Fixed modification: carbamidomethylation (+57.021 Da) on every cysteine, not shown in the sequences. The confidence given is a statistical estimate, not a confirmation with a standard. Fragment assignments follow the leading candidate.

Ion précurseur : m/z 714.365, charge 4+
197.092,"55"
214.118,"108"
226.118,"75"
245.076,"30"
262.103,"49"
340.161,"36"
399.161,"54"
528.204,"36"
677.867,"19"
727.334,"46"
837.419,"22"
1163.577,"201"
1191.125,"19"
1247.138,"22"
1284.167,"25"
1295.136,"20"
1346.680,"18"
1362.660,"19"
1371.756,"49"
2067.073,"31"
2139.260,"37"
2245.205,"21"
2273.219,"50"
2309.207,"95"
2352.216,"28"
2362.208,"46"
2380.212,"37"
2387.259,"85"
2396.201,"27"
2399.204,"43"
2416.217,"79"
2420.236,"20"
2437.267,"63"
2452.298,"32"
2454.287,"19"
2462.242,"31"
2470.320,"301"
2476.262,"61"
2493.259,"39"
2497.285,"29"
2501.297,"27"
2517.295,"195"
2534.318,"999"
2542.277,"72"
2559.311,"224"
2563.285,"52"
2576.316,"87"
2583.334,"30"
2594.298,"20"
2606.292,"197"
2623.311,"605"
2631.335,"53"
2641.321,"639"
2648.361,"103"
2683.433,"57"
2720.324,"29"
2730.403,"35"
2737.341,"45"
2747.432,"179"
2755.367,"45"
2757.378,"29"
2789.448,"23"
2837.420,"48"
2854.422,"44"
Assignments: 262.103 [y2+], 399.161 [y3+], 528.204 [y4+], 727.334 [y6+], 2416.217 [y20+], 2641.321 [y22+], 2755.367 [y23+], 214.118 [b2+], 245.076 [y2-NH3+], 837.419 [y7-H2O+], 2399.204 [y20-NH3+], 2623.311 [y22-H2O+], 2737.341 [y23-H2O+], 197.092 [b2-NH3+], 2576.316 [b22-NH3+], 2854.422 [precursor+], 340.161 [internal-NPQ]
Best candidate: VNPQNKAARLQISM[Dioxidation]CQKKAKEHNE
Conf.: 0.35
Observed mass: 2853.431 Da

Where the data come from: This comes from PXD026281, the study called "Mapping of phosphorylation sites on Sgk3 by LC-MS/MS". Source species: Homo sapiens. Sample conditions: strain: HEK 293T cells (expression host); material: purified recombinant Sgk3 protein; extract: GluC digest. Enzymatic digestion was performed using Glu-C. Recorded on Q Exactive. Charge deconvolution was applied to those fragments whose charge was readable.